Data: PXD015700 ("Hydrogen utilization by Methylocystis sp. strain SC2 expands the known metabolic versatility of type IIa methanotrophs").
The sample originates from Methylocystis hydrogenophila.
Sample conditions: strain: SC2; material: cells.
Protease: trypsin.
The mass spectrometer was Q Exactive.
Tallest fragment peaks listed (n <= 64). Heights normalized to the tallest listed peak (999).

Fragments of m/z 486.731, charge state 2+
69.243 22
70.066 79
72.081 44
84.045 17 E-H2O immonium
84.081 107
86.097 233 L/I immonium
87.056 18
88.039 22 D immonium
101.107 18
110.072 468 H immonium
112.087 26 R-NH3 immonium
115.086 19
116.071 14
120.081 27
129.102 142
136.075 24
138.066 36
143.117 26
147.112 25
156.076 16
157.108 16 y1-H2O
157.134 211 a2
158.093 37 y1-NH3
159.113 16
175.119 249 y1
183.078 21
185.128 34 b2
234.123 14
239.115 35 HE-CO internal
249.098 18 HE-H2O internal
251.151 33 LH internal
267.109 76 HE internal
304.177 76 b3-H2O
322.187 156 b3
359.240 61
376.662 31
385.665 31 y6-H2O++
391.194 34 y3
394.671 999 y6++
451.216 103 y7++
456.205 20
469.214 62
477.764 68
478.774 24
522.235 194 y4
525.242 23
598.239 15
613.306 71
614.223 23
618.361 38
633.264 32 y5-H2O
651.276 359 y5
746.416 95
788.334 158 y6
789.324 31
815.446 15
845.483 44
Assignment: ALHEMTDR (0.99)
Modified residues: none; Molecular formula: C39H65N13O14S; Theoretical neutral mass: 971.4495 Da; Explained intensity: 74%; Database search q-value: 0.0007; Order not shown by the fragments: T6-D7